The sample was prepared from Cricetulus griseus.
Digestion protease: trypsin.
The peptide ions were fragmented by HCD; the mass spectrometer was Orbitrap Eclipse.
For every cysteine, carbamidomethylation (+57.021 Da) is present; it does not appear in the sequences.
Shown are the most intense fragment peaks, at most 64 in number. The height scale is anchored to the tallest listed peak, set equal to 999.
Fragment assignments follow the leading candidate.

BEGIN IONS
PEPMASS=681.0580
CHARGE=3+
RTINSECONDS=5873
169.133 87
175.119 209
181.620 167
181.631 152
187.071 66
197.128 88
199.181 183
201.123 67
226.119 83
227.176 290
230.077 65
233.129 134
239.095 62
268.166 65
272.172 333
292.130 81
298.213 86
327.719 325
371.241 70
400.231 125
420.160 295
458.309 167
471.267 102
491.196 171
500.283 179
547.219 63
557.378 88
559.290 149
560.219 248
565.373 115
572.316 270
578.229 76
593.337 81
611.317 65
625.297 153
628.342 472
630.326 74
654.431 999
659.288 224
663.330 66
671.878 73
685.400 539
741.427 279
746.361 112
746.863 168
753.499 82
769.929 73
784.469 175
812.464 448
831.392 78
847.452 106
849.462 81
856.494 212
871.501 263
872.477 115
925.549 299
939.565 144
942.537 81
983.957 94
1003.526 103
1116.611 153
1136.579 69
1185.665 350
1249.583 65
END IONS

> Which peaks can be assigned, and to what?
175.119: y1; 272.172: y2; 371.241: y3; 500.283: y4; 628.342: y5; 741.427: y6; 812.464: y7; 925.549: y8; 1185.665: y10; 593.337: y10^2; 872.477: y15^2; 227.176: b2; 298.213: b3; 565.373: b6; 856.494: b8; 1116.611: b10; 611.317: y5-NH3; 199.181: a2; 226.119: int(APG); 268.166: int(PGI); 559.290: int(PGIYQ)

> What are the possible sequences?
LLAPGIYQPYLAIQEVPR
Match confidence: confident, 99%
Probably mixed in: KTFSHELSDFGLESTTGEVPVVAIR/4 at m/z 680.61, with 458.309: y4; 557.378: y5; 654.431: y6; 753.499: y7; 939.565: y9; 1249.583: b11